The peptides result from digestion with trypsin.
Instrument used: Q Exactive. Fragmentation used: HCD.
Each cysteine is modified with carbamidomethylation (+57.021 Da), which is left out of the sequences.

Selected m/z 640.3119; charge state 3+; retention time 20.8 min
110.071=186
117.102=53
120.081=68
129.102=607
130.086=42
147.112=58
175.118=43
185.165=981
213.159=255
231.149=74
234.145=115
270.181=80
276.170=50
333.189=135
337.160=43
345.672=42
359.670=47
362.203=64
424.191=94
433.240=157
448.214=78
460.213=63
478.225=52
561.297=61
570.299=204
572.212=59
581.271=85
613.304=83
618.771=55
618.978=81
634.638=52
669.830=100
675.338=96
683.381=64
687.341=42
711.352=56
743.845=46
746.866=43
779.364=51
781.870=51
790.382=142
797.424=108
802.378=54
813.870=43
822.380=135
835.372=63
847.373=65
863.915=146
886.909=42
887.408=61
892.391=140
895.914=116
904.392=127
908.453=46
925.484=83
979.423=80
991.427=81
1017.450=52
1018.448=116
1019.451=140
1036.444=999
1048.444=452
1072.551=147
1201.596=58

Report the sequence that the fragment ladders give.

Precursor m/z 640.3119 at 3+ works out to 1917.914 Da neutral mass.

y ladder, starting at 19.018 for water plus a proton, read from the C-terminus:
y1 147.112: +128.094 = K
y2 234.145: +87.033 = S
y3 362.203: +128.058 = Q
y4 433.240: +71.037 = A
y5 570.299: +137.059 = H
y6 683.381: +113.082 = L/I
y7 797.424: +114.043 = N
y8 925.484: +128.060 = Q
y9 1072.551: +147.067 = F
y10 1201.596: +129.045 = E
From: last y ion; to: whole peptide (MH+); difference: 717.33 = a gap, not read here

From a start of one proton (1.007), the b ions read from the N-terminal end:
b2 276.170: +275.163 = a gap consistent with F + K
b 581.271: +305.101 = a gap, not read here
b 847.373: +266.102 = a gap consistent with E + H

Given the precursor mass, the b ion at 581.271 and the y ion at 1201.596 break bonds that are 137.06 apart: H

Reading, N- to C-terminus: [gap 275.163][gap 305.101]HEFQNLHAQSK (unresolved stretches are given as masses). Mass does not tell L from I, so L stands for either.

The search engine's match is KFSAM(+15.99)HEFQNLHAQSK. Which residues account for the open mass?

Gap 275.163 -> KF (275.163)
Gap 305.101 -> SAM(+15.99) (305.105)
Its calculated mass is 1917.916 Da, and the precursor gives 1917.914.

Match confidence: firm
Assigned peaks: 129.102 [y1-H2O]; 570.299 [y5]; 110.071 [imm(H)]; 433.240 [y4]; 1072.551 [y9]; 863.915 [y15-CH4SO++]; 790.382 [y14-CH4SO++]; 333.189 [y6-H2O++]; 822.380 [y14++]; 895.914 [y15++]; 234.145 [y2]; 797.424 [y7]; 669.830 [y11++]; 424.191 [b7++]; 581.271 [b5]; 925.484 [y8]; 618.978 [prec-CH4SO+++]; 120.081 [imm(F)]; 847.373 [b7]; 362.203 [y3]; 683.381 [y6]; 887.408 [y15-NH3++]; 147.112 [y1]; 1201.596 [y10]; 618.771 [b10++]; 634.638 [prec-NH3+++]; 779.364 [b13++]; 276.170 [b2]; 359.670 [b6++]; 743.845 [b12++]; 908.453 [y8-NH3]; 813.870 [y14-NH3++]; 337.160 [int HAQ]; 130.086 [y1-NH3]; 886.909 [b15++]